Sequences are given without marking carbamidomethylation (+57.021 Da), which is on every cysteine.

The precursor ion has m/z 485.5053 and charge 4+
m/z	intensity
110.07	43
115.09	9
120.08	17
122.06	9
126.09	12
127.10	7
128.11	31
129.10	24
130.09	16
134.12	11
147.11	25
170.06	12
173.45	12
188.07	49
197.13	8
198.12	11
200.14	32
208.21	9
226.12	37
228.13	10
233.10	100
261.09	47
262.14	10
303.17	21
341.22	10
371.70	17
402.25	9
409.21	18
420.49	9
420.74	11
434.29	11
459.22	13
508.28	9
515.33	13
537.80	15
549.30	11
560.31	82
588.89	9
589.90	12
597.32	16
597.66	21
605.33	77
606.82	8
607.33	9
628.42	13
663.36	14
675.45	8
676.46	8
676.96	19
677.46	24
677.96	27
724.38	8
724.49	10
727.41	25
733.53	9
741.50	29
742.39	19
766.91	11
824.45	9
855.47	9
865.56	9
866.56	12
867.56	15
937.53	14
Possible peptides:
1) MEPQKLDELLHPVFDK: 99%
PTMs: none; Chemical formula: C88H139N21O26S; Calculated monoisotopic mass: 1937.9921 Da; Precursor error: +0.0 ppm; Intensity explained: 56%; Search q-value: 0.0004; Neutral mass: 1937.992 Da; Residues whose order the peaks leave open: M1-E2, P3-Q4, E8-L9
Assignments:
  233.10 a2+
  560.31 y14+++
  605.33 y5+
  261.09 b2+
  110.07 immonium H
  226.12 int PQ
  727.41 y12++
  147.11 y1+
  129.10 y1-H2O+
  303.17 y5++
  742.39 y6+
  409.21 y3+
  120.08 immonium F
  371.70 y6++
  130.09 y1-NH3+
  663.36 y11++
  459.22 int PVFD
  420.74 y14++++ M+1
  198.12 int PQ-CO
  549.30 y9++
  262.14 y2+
  508.28 y4+
  855.47 y7+
  420.49 y14++++
  606.82 y10++
  197.13 int PV
  724.38 y6-H2O+

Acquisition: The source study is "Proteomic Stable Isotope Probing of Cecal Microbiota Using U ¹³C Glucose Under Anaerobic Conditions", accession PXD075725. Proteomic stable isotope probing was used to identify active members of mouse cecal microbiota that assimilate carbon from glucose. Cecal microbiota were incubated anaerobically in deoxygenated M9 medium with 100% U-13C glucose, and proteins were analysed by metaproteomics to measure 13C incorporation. Recorded for this sample: organism: mouse cecal microbiota; treatment: 100% U-13C glucose labelling; medium: deoxygenated M9 medium with 0.3 g/L sodium thioglycolate; setting: anaerobic incubation. Digestion: trypsin. How were the spectra acquired? On Orbitrap Fusion Lumos, using HCD.